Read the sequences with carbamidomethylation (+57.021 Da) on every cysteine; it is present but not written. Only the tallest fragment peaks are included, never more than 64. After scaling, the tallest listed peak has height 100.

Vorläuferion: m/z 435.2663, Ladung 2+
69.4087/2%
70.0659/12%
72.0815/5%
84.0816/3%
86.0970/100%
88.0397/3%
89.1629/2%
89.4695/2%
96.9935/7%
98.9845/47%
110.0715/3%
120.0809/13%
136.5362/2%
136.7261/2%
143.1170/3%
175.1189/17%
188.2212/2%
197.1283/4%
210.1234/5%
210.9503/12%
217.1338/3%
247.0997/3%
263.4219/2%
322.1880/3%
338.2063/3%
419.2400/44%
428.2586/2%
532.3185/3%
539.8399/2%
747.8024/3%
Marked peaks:
| m/z | ion |
|---|---|
| 175.1189 | y1 |
| 322.1880 | y2 |
| 419.2400 | y3 |
| 532.3185 | y4 |
| 338.2063 | b3 |
| 197.1283 | a2 |
| 70.0659 | Imm-P |
| 86.0970 | Imm-L/I |
| 120.0809 | Imm-F |
Best candidate: [-17.0265]-QILLPFR (confident)
Chemical formula: C43H68N10O9
Calculated mass: 868.5171 Da
Measured neutral mass: 868.518 Da
Residues the ladder does not order: Q1-L3

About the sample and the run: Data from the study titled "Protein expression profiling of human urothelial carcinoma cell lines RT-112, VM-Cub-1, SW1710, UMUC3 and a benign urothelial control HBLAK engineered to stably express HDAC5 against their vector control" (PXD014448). The origin of the sample is Homo sapiens. Conditions of this sample: strain: SW1710; material: cultured cells; genotype: HDAC5 overexpression (lentiviral); health: urothelial carcinoma; medium: DMEM GlutaMAX with 10% fetal calf serum. Protease for the digest: trypsin. Instrument and fragmentation method: Q Exactive, HCD.